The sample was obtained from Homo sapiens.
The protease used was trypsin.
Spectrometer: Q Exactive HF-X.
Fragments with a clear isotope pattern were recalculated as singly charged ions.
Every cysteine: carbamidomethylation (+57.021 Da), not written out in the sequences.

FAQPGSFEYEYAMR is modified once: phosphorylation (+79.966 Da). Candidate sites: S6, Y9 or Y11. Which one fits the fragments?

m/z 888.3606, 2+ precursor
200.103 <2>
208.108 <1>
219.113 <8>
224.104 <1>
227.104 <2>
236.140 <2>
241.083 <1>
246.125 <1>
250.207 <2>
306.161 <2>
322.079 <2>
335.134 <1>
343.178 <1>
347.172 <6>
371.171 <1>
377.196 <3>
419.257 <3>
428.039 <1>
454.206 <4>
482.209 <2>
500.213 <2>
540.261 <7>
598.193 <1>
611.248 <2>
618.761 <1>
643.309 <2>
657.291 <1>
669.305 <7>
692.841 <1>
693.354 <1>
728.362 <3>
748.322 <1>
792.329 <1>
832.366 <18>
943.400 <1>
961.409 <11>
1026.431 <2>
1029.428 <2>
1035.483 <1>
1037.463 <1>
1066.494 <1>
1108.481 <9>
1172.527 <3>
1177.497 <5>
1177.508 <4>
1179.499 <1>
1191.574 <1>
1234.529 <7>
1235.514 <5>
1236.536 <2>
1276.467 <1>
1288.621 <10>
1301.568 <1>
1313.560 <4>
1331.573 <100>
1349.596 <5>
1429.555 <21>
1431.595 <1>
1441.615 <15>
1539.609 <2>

S6 is the site: FAQPGS(ph)FEYEYAMR. On the basis of y6 at 832.366, y7 at 961.409 and y8 at 1108.481, the site that fits is S6, not Y9. S6 fits y6 at 832.366, y7 at 961.409 and y8 at 1108.481; the alternative, Y11, fails to.

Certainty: high
Annotation:
y2: 306.161
y3: 377.196
y4: 540.261
y5: 669.305
y6: 832.366
y7: 961.409
y8: 1108.481
y11: 1429.555
b2: 219.113
b3: 347.172
y7-18: 943.400
y9-98: 1177.497
y10-98: 1234.529
y11-98: 1331.573
y12-18: 1539.609
internal AQ: 200.103
internal PGS(ph): 322.079
internal PGS(ph)FE: 598.193